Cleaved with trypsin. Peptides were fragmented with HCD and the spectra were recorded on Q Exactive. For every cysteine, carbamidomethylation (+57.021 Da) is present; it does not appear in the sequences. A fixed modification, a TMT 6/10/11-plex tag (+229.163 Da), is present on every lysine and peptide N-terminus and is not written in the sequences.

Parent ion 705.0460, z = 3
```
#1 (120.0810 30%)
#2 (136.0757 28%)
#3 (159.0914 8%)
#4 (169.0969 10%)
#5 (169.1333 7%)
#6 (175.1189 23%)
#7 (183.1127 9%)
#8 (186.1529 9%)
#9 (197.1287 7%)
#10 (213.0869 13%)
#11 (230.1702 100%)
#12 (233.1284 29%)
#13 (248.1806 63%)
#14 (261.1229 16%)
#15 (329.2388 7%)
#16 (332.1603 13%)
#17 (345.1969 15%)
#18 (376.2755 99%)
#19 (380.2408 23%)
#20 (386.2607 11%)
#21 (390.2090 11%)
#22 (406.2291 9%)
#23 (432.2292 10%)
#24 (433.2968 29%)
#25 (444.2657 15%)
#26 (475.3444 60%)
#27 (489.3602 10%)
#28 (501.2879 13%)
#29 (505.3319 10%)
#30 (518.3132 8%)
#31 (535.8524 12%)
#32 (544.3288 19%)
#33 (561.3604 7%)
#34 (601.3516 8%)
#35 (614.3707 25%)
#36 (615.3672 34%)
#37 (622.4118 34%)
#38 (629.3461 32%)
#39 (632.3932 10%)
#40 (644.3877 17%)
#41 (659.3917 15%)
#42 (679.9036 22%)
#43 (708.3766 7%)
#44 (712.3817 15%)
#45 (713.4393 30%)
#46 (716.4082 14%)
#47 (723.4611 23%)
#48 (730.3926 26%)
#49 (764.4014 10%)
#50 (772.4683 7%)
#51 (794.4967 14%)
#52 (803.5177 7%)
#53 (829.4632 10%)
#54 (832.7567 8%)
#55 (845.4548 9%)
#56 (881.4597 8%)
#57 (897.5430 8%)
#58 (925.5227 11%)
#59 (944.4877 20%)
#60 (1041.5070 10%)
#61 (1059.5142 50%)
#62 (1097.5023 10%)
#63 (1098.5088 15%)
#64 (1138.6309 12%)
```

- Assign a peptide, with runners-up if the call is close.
  DVGQTVDDPYATFVK [very strong]

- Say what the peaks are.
  tag ion = 230.17 | y1 = 376.28 | y2 = 475.34 | b8 = 1059.51 | y3 = 622.41 | b4 = 629.35 | F immonium = 120.08 | Y immonium = 136.08 | b5 = 730.39 | y4 = 723.46 | b7 = 944.49 | b1 = 345.20 | b5-H2O = 712.38 | b2 = 444.27 | y5 = 794.50 | PYA internal = 332.16 | b3 = 501.29 | b8-H2O = 1041.51 | b6 = 829.46 | a4 = 601.35

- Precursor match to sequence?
  That is an error of +0.8 ppm, since the calculated m/z is 705.0454.

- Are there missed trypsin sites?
  No, none.